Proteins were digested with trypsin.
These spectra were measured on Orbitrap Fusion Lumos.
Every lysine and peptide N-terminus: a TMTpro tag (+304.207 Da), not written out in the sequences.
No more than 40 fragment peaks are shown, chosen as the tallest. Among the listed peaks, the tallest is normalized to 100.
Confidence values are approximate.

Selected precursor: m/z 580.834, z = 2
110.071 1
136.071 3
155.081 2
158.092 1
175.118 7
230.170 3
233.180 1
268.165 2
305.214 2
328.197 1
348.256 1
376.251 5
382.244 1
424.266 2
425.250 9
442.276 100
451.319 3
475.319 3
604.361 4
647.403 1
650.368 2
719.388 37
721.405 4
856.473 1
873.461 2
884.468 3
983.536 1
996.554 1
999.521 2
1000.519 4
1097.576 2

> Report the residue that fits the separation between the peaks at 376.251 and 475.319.
A gap of 99.068 fits valine (V), residue mass 99.068.

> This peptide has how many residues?
The peptide has 8 residues.

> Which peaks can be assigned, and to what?
y_1 175.118; y_4 442.276; b_1 376.251; b_2 475.319; b_3 604.361; b_4 719.388; b_6 873.461; y_1-NH3 158.092; y_3-NH3 328.197; y_4-H2O 424.266; y_4-NH3 425.250; a_1 348.256; internal PG 155.081; internal PGI 268.165; whole tag 305.214

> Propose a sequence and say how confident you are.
{"AVEDPGIR": "99%"}

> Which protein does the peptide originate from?
Stalled ribosome sensor GCN1 (Gcn1, E9PVA8), residues 2394 to 2401.

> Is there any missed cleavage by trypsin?
Missed sites: 0.

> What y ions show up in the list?
y1 and y4.

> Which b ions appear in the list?
b1, b2, b3, b4 and b6.